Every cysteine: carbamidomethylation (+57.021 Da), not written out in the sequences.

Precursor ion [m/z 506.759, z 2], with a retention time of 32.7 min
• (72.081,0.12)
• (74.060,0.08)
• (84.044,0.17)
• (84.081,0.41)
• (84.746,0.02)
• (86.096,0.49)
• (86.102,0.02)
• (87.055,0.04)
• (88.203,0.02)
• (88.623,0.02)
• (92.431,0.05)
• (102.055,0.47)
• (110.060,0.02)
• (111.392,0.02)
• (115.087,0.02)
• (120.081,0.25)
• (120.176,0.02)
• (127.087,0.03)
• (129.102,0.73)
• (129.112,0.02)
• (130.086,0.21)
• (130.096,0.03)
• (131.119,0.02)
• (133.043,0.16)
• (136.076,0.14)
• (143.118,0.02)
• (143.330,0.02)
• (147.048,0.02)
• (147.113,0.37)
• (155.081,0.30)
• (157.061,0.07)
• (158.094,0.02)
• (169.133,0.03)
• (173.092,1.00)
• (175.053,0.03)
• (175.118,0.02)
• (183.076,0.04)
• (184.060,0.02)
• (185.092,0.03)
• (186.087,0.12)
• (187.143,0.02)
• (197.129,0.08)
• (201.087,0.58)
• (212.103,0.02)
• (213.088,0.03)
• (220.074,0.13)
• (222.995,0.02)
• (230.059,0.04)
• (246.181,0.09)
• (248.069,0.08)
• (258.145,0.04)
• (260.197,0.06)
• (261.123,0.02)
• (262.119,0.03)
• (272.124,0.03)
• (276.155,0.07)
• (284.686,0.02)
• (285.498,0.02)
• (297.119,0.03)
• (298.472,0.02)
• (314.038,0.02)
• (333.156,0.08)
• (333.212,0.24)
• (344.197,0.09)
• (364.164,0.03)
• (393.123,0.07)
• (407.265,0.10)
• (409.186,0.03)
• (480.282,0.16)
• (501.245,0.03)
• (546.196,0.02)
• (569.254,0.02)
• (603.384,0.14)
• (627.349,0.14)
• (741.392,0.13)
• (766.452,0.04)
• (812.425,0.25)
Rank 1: AEANFFSVK
P(correct): 0.99
Mods: none
Explained intensity: 66%
Bond coverage: 7 of 8
From protein: Sec translocon accessory complex subunit YajC (yajC, O26075)
Protein positions: 62-70
Organism: Helicobacter pylori
What each peak is: 147.113 y_1, 246.181 y_2, 333.212 y_3, 480.282 y_4, 627.349 y_5, 741.392 y_6, 812.425 y_7, 201.087 b_2, 272.124 b_3, 129.102 y_1-H2O, 130.086 y_1-NH3, 183.076 b_2-H2O, 173.092 a_2, 158.094 int. AN-CO, 186.087 int. AN, 262.119 int. NF, 333.156 int. ANF, 409.186 int. NFF, 72.081 imm V, 84.044 imm E-H2O, 84.081 imm K-NH3, 87.055 imm N, 102.055 imm E, 120.081 imm F

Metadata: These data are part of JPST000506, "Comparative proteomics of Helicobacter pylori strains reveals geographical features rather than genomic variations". Sample details: organism: Helicobacter pylori. The digestion used trypsin.